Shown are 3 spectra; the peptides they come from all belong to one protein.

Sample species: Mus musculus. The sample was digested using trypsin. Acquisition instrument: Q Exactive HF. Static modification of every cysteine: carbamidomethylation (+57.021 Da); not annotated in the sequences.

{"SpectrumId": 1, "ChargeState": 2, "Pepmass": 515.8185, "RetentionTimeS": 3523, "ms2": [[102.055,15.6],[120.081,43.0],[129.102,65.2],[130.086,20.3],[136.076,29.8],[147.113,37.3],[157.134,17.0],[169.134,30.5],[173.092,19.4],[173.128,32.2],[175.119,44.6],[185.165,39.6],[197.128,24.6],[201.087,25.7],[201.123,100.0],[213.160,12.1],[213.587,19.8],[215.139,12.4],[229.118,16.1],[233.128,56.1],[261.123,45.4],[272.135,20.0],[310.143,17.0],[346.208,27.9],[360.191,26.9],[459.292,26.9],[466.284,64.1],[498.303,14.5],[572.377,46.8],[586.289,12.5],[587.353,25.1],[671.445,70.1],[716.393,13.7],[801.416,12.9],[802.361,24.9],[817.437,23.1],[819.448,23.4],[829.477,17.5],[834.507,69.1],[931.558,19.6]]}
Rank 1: VPYVIIGAAK - 99%
Fragment annotation:
m/z 129.102: y1-H2O
m/z 130.086: y1-NH3
m/z 136.076: imm Y
m/z 147.113: y1
m/z 169.134: a2
m/z 185.165: int VI-CO
m/z 197.128: b2
m/z 201.123: y2-NH3
m/z 213.160: int VI
m/z 233.128: int PY-CO
m/z 261.123: int PY
m/z 346.208: y4
m/z 360.191: b3
m/z 459.292: y5
m/z 466.284: y9²⁺
m/z 572.377: y6
m/z 671.445: y7
m/z 834.507: y8
m/z 931.558: y9

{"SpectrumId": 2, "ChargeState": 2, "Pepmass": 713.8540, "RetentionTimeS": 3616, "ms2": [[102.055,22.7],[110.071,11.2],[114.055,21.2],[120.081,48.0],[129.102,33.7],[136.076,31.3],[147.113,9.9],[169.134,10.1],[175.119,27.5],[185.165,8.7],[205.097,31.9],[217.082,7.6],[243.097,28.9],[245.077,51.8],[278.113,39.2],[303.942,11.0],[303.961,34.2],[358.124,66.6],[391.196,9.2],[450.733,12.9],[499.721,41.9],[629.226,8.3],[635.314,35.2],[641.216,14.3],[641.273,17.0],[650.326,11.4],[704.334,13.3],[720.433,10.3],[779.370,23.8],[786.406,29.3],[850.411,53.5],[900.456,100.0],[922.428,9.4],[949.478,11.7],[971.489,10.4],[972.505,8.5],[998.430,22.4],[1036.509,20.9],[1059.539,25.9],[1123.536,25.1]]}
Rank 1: FGVSSVAEAM(+15.99)SLGR - 99%
Fragment annotation:
m/z 102.055: imm E
m/z 120.081: imm F
m/z 175.119: y1
m/z 205.097: b2
m/z 391.196: b4
m/z 650.326: y6
m/z 779.370: y7
m/z 786.406: y8-CH4SO
m/z 850.411: y8
m/z 949.478: y9
m/z 972.505: y10-CH4SO
m/z 1036.509: y10
m/z 1059.539: y11-CH4SO
m/z 1123.536: y11

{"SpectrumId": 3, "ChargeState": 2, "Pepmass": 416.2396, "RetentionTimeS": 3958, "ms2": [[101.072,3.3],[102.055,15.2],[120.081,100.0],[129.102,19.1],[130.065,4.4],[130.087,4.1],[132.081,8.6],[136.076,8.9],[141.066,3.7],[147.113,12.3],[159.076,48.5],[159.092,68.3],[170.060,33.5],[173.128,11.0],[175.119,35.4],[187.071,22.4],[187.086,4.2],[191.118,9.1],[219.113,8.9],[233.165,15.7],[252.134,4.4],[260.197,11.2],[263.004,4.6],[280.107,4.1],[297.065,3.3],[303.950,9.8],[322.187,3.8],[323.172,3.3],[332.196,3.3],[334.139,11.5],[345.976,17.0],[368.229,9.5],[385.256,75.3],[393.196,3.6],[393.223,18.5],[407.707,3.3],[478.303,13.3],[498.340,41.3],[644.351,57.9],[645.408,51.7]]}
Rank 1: DAFLPLR - 95%
Fragment annotation:
m/z 120.081: imm F
m/z 159.076: a2
m/z 175.119: y1
m/z 187.071: b2
m/z 191.118: int AF-CO
m/z 219.113: int AF
m/z 332.196: int AFL
m/z 334.139: b3
m/z 368.229: y3-NH3
m/z 385.256: y3
m/z 498.340: y4
m/z 645.408: y5

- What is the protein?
  DNA polymerase delta catalytic subunit (Pold1, P52431).

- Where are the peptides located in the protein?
  DAFLPLR (513-519), FGVSSVAEAMSLGR (761-774), VPYVIIGAAK (920-929).

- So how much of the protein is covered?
  Of 1105 residues, they cover 31 (3%).